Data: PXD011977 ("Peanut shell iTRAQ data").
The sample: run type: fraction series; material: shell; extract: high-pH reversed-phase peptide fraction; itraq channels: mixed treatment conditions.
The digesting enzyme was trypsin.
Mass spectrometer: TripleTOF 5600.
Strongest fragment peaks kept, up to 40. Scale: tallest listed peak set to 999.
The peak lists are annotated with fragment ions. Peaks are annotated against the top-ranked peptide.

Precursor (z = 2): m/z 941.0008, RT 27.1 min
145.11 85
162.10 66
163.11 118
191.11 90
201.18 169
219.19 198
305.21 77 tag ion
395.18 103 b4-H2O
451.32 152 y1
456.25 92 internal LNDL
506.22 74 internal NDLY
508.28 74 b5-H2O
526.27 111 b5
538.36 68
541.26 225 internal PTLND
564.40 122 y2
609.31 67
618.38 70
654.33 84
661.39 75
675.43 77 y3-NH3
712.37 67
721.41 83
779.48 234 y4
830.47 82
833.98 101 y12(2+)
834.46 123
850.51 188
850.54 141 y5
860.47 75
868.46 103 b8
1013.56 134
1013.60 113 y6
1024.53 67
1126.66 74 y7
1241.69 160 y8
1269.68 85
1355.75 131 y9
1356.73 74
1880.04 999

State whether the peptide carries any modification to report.
Yes, report an iTRAQ 8-plex tag on K14.

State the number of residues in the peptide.
It has 14 residues.

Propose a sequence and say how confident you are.
VDPTLNDLYASQLK(itraq8) - secure

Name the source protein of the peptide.
Peroxidase (Ahy_B05g079661, A0A444ZAI4), residues 218 to 231 (not unique: other genes encoding it, 1).

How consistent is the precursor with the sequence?
Theoretical m/z 941.0172; mass error -17.4 ppm.

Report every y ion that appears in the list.
y1, y2, y4, y5, y6, y7, y8, y9 and y12.

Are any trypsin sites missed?
None present.